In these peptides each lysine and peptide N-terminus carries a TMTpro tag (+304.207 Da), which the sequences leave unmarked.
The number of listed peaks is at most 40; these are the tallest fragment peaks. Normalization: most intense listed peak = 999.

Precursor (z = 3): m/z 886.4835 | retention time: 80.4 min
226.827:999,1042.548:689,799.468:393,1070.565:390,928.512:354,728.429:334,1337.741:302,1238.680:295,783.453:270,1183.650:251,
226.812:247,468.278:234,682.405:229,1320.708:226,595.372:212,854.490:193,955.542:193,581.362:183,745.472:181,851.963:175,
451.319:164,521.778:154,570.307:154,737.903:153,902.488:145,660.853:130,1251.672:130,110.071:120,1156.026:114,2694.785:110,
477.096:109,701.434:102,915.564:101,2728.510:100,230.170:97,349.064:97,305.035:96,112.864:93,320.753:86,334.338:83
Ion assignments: {"1042.548": "b_6", "799.468": "b_4", "1070.565": "y_8", "928.512": "b_5", "728.429": "b_3", "1337.741": "b_9", "1238.680": "b_8", "783.453": "y_5", "1183.650": "y_9", "468.278": "b_1", "682.405": "y_4", "1320.708": "y_10", "595.372": "y_3", "854.490": "y_6", "955.542": "y_7", "581.362": "b_2", "851.963": "b_12^2+", "451.319": "y_1", "737.903": "b_10^2+", "902.488": "b_13^2+", "660.853": "y_10^2+", "110.071": "immonium H"}
Peptide candidates: {"YLFAENPVVHLDTATSGSK": "99%"}
Theoretical neutral mass: 2656.4358 Da | Share of listed intensity explained: 65% | Backbone bonds with an ion: 16 of 18 | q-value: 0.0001 | Residues whose order the peaks leave open: P7-V8, G17-S18

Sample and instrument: Enzyme: trypsin. Measured on Orbitrap Fusion Lumos.